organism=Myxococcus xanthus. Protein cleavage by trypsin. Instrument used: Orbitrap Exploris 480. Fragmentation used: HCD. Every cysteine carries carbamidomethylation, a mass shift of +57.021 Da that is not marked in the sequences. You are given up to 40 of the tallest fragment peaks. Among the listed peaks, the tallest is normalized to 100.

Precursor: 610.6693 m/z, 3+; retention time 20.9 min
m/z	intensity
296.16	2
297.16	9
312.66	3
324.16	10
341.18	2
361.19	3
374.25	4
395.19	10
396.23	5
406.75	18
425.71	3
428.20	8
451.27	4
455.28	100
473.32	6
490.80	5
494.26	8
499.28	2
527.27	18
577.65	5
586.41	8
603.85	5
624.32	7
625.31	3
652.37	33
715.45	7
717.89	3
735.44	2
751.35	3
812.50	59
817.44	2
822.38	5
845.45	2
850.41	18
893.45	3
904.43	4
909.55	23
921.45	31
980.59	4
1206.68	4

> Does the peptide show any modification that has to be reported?
Modifications to report: none.

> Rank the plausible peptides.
{"VPAQMPPEAPPELVAKR": 0.95}

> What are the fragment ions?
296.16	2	?
297.16	9	int(PAQ)
312.66	3	?
324.16	10	int(PPE)
341.18	2	?
361.19	3	?
374.25	4	y3
395.19	10	int(PPEA)
396.23	5	?
406.75	18	y7^2
425.71	3	?
428.20	8	int(PAQM)
451.27	4	?
455.28	100	y8^2
473.32	6	y4
490.80	5	y9^2
494.26	8	?
499.28	2	?
527.27	18	b5
577.65	5	y16^3
586.41	8	y5
603.85	5	y11^2
624.32	7	b6
625.31	3	?
652.37	33	y12^2
715.45	7	y6
717.89	3	y13^2
735.44	2	?
751.35	3	?
812.50	59	y7
817.44	2	y15^2
822.38	5	?
845.45	2	?
850.41	18	b8
893.45	3	?
904.43	4	b9-NH3
909.55	23	y8
921.45	31	b9
980.59	4	y9
1206.68	4	y11